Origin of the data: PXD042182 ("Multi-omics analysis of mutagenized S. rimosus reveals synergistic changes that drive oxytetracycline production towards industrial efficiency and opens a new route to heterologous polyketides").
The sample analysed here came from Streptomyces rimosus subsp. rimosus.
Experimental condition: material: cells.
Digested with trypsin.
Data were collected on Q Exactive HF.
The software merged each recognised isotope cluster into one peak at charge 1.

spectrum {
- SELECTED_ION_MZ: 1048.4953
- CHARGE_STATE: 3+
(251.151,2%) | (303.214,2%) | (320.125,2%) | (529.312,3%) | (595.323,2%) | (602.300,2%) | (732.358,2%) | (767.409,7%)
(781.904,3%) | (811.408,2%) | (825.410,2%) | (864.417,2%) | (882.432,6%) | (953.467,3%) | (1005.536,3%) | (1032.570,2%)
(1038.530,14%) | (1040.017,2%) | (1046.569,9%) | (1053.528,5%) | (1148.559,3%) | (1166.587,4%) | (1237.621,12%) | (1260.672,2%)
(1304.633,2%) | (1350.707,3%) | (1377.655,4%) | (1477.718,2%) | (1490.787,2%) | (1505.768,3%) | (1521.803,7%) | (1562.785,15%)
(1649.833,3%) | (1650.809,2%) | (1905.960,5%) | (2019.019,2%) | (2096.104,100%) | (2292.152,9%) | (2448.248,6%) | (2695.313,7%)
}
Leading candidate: GFDGASC[+57.0215]GVSVSIGAQSPDIAQGVDTAYEKR with an M+1 precursor (high)
Modifications: carbamidomethylation on C7
Share of listed intensity explained: 44%
Cleavages seen: 18 of 30
Organism: Streptomyces rimosus
Measured neutral mass: 3142.464 Da (M+1 peak)
Annotation: 303.214 -> y2 | 320.125 -> b3 | 595.323 -> y4 | 767.409 -> y6 | 781.904 -> y14++ | 825.410 -> y15++ | 864.417 -> y7-H2O | 882.432 -> y7 | 953.467 -> y18++ | 1038.530 -> y9 | 1053.528 -> y20++ | 1148.559 -> y10-H2O | 1166.587 -> y10 | 1237.621 -> y11 | 1304.633 -> y25++ | 1350.707 -> y12 | 1562.785 -> y14 | 1649.833 -> y15 | 1905.960 -> y18 | 2019.019 -> y19 | 2292.152 -> y22 | 2448.248 -> y24 | 2695.313 -> y26